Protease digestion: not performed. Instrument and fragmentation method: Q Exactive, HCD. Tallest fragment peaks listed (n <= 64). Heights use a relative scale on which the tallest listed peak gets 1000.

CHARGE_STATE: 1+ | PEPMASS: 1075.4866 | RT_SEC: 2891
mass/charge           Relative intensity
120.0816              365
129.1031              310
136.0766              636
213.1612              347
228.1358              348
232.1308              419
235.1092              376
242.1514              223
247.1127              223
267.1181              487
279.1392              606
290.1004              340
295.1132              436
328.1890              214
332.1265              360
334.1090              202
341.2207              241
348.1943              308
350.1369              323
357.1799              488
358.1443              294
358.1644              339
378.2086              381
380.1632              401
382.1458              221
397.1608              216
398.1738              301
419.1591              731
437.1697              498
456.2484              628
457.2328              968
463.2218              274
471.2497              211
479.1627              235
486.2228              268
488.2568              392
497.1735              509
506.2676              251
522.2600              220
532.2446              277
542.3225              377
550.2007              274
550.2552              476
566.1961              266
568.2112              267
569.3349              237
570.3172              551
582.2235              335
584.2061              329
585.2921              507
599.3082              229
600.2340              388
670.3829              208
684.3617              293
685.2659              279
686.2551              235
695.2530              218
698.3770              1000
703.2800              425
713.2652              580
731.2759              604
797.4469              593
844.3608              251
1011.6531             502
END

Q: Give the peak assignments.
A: y2 +NV = 232.1308, b2 +YM = 295.1132, b3 +S = 382.1458, b4 +D = 497.1735, b5 +S = 584.2061, b6 +F = 731.2759, b7 +I = 844.3608, b4-H2O = 479.1627, b5-H2O = 566.1961, b6-H2O = 713.2652, a2 = 267.1181, a6 = 703.2800, int(SDS) = 290.1004, int(DSF-H2O) = 332.1265, int(MSD) = 334.1090, int(SFI) = 348.1943, int(DSF) = 350.1369, int(SDSF) = 437.1697, int(DSFI) = 463.2218, imm(F) = 120.0816, imm(Y) = 136.0766

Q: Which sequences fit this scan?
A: YMSDSFINV (99%)

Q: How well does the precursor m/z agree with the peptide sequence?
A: By calculation the m/z is 1075.4765, which means an error of +9.4 ppm.

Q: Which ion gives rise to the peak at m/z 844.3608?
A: The peak at m/z 844.3608 is b7: the first 7 residues (YMSDSFI), charge 1+.

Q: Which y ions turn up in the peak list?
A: y2.